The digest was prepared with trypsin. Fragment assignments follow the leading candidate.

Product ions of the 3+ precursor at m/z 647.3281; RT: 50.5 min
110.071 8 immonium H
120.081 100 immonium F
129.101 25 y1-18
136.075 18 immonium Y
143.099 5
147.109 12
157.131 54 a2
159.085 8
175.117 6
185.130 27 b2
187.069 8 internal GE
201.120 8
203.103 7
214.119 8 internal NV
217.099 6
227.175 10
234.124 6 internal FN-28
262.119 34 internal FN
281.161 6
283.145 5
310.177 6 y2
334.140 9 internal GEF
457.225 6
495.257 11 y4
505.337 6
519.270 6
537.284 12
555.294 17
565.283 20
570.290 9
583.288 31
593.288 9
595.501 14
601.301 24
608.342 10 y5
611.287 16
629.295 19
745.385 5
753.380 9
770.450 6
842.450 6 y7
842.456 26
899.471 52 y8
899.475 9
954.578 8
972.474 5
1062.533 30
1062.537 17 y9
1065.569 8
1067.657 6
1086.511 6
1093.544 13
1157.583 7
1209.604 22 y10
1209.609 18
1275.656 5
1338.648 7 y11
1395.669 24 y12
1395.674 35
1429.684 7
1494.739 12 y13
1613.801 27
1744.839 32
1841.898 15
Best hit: ALFNVGEFYGPHLANYK
Conf.: secure
Mods: none | Formula: C93H130N22O24 | Monoisotopic mass: 1938.9628 Da | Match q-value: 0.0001 | Stretches of unproven order: A1-L2, F3-N4, P11-H12, A14-N15, Y16-K17